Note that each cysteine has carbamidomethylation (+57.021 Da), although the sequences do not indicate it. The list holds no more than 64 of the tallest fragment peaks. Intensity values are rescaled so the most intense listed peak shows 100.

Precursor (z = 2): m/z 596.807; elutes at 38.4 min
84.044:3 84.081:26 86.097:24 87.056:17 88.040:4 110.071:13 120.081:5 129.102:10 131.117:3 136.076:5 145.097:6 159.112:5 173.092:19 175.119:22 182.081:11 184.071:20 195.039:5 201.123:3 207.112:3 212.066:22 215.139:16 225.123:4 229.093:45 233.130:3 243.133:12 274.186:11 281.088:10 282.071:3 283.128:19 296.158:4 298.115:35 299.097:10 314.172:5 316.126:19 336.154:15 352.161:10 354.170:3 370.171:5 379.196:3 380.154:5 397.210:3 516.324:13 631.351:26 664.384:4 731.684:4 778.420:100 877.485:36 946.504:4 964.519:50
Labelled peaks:
mz,ion
87.06,a1+
88.04,Imm-D
120.08,Imm-F
175.12,y1+
212.07,b2-NH3+
229.09,b2+
274.19,y2+
298.12,b3-H2O+
299.10,b3-NH3+
316.13,b3+
516.32,y3+
631.35,y4+
778.42,y5+
877.49,y6+
946.50,y7-H2O+
964.52,y7+
Putative peptide: NNSVFDK[GG]VR, 0.99
PTMs: a diglycine remnant of ubiquitin on K7; Calculated monoisotopic mass: 1191.5996 Da; Intensity explained: 60%; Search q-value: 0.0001

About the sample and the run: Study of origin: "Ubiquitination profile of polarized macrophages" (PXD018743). The material is from Mus musculus. Conditions of this sample: material: macrophages; treatment: interleukin-4; extract: K-ε-GG ubiquitin remnant peptide enrichment. Protease used: trypsin. Run on Q Exactive, fragmented with HCD.